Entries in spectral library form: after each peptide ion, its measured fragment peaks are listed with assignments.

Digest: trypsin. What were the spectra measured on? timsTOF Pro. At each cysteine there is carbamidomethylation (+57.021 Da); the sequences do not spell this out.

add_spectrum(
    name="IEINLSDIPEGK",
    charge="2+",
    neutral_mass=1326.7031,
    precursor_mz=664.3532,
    mass_to_charge=np.array([231.132, 243.130, 262.128, 315.160, 343.183, 360.188, 383.259, 395.204, 400.246, 406.159, 407.220, 408.135, 409.274, 430.228, 432.230, 433.194, 436.214, 442.265, 470.252, 477.729, 510.268, 532.283, 543.314, 544.304, 558.266, 559.295, 567.295, 567.314, 605.285, 614.325, 615.793, 626.331, 657.365, 666.355, 668.051, 671.300, 697.328, 707.348, 707.365, 727.346, 732.307, 745.344, 745.366, 747.359, 747.375, 757.344, 757.439, 775.350, 822.392, 827.409, 898.484, 903.445, 903.459, 921.461, 925.457, 972.485, 973.474, 973.502, 1053.500, 1085.568, 1086.398, 1086.589, 1103.543, 1214.621]),
    I=np.array([145, 410, 116, 143, 136, 132, 218, 148, 121, 364, 157, 145, 143, 1000, 130, 189, 148, 128, 144, 139, 148, 128, 160, 122, 117, 150, 134, 124, 125, 203, 145, 141, 229, 742, 117, 168, 171, 285, 245, 125, 118, 165, 475, 346, 127, 289, 135, 118, 236, 145, 127, 188, 150, 598, 180, 294, 296, 229, 198, 232, 119, 127, 214, 369]),
    label=["", "b2", "", "y3-H2O", "", "", "", "", "", "", "", "", "", "y4", "", "", "", "a4", "b4", "", "", "", "y5", "", "", "", "", "", "", "", "", "", "", "", "", "", "", "", "", "y7-H2O", "", "", "y7", "", "", "", "", "", "", "", "b8", "", "", "", "", "y9", "", "", "", "y10", "", "", "", "y11"]
)
P(correct): 0.99

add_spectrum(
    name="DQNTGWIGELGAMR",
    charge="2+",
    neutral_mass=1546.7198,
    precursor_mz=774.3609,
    mass_to_charge=np.array([280.200, 323.102, 332.043, 332.188, 362.110, 415.187, 432.202, 434.215, 452.186, 459.173, 460.179, 495.243, 495.254, 498.190, 516.195, 518.056, 526.696, 547.292, 568.241, 573.283, 575.746, 619.267, 619.769, 644.805, 658.263, 659.323, 662.189, 675.287, 678.340, 682.280, 685.252, 685.284, 699.816, 700.821, 702.273, 709.839, 722.330, 733.358, 740.844, 749.828, 753.325, 765.304, 765.838, 766.355, 766.404, 766.845, 767.384, 778.694, 787.340, 797.342, 798.329, 815.357, 846.438, 847.420, 888.491, 1032.520, 1089.537, 1090.555, 1098.481, 1190.592, 1191.599, 1289.512, 1304.644, 1306.628]),
    I=np.array([63, 57, 67, 104, 86, 69, 57, 223, 70, 82, 110, 74, 73, 83, 71, 71, 108, 187, 61, 67, 60, 79, 85, 89, 86, 77, 68, 151, 57, 60, 203, 92, 57, 58, 339, 94, 65, 1000, 60, 62, 74, 112, 63, 103, 77, 194, 74, 59, 68, 85, 61, 153, 546, 58, 62, 73, 380, 163, 57, 65, 120, 59, 57, 75]),
    label=["", "", "", "", "", "", "", "y4", "", "b4", "", "", "", "b5-H2O", "b5", "", "", "y5", "", "", "", "", "", "", "", "y6-NH3", "", "", "", "", "b6-NH3", "", "", "", "b6", "", "", "y7", "", "", "", "", "parent-NH3^2+", "", "", "", "", "", "", "b7-H2O", "b7-NH3", "b7", "y8", "", "", "y9", "y10", "", "", "y11", "", "", "y12", ""]
)
P(correct): 0.99

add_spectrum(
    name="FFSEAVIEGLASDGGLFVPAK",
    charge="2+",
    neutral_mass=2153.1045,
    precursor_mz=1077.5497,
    mass_to_charge=np.array([315.198, 315.208, 387.184, 401.153, 414.267, 416.993, 426.200, 445.198, 484.222, 516.238, 538.214, 551.251, 554.252, 564.237, 565.238, 582.254, 584.247, 610.252, 654.323, 668.340, 674.414, 676.318, 681.318, 682.305, 695.321, 710.372, 731.353, 731.435, 737.899, 750.396, 757.342, 767.398, 772.377, 777.390, 783.410, 794.400, 821.382, 848.432, 889.499, 896.454, 903.493, 923.452, 944.443, 947.490, 980.484, 990.517, 994.494, 1003.989, 1004.014, 1027.931, 1042.487, 1061.558, 1062.545, 1068.523, 1080.402, 1093.536, 1093.556, 1095.561, 1164.583, 1231.658, 1278.635, 1360.687, 1361.700, 1474.780]),
    I=np.array([1000, 173, 139, 141, 554, 217, 122, 152, 182, 122, 310, 213, 173, 189, 263, 296, 213, 113, 150, 143, 400, 187, 966, 173, 215, 180, 252, 194, 171, 138, 109, 111, 159, 116, 215, 790, 222, 108, 104, 122, 192, 120, 146, 109, 122, 566, 120, 109, 173, 146, 138, 376, 393, 183, 162, 376, 130, 162, 159, 210, 206, 284, 351, 132]),
    label=["y3", "", "internal SEAV", "", "y4", "", "", "", "", "", "", "", "a5", "b5-H2O", "", "b5", "", "", "", "", "y6", "", "b6", "", "", "", "", "y7", "", "", "", "", "", "", "", "b7", "", "", "", "", "y9", "b8", "", "", "b9", "y10", "", "", "y20^2+", "", "", "y11", "", "", "", "", "b10", "", "b11", "y13", "", "y14", "y14 13C", ""]
)
P(correct): 0.99